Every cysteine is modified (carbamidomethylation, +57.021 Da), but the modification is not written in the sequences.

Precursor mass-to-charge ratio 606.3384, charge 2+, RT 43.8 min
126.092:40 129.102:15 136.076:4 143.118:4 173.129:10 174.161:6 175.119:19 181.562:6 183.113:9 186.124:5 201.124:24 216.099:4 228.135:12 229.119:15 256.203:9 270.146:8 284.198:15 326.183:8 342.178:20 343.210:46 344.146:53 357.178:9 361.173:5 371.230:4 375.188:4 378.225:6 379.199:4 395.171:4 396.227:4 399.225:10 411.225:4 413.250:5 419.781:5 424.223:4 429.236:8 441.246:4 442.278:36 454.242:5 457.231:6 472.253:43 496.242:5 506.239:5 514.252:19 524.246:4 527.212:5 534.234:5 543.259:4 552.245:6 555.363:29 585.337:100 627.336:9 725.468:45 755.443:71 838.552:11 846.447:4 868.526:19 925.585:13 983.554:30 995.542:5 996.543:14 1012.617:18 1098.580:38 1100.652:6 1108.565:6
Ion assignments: {"126.092": "imm(K(ac)-NH3)", "143.118": "imm(K(ac))", "175.119": "y_1", "201.124": "a_2", "229.119": "b_2", "256.203": "LK[+42.0106]-CO internal", "284.198": "LK[+42.0106] internal", "326.183": "y_3-NH3", "343.210": "y_3", "344.146": "b_3", "378.225": "y_6(2+)", "399.225": "DLK[+42.0106] internal", "411.225": "IEPA internal", "429.236": "a_4", "454.242": "y_4-H2O", "457.231": "b_4", "472.253": "y_4", "514.252": "DDLK[+42.0106] internal", "585.337": "y_5", "627.336": "b_5", "755.443": "y_6", "868.526": "y_7", "983.554": "y_8", "1098.580": "y_9"}
Best match: IDDLK[+42.0106]IEPAR
Match probability: 0.99
Mods: acetylation on K5 | Chemical formula: C53H90N14O18 | Monoisotopic mass: 1210.6558 Da | Precursor error: +5.4 ppm | Backbone bonds with an ion: 8 of 9 | From protein: U3 small nucleolar RNA-associated protein 20 (UTP20, P35194) | Taxon: Saccharomyces cerevisiae | Precursor neutral mass: 1210.662 Da | Residues the ladder does not order: P8-A9

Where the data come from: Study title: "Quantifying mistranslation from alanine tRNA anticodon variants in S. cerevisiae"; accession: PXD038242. The sample derives from Saccharomyces cerevisiae. The study measures how much alanine is wrongly incorporated into yeast proteins when cells express one of 57 alanine tRNAs with altered anticodons. Each strain carries a single-copy plasmid with one tRNA variant under doxycycline induction, and the proteome is analysed by LC-MS/MS to detect substitutions of the codon-specified amino acid by alanine. Recorded for this sample: material: cells; medium: medium lacking leucine and uracil. The sample was digested using trypsin. The spectra come from Orbitrap Eclipse, and fragmentation was by HCD.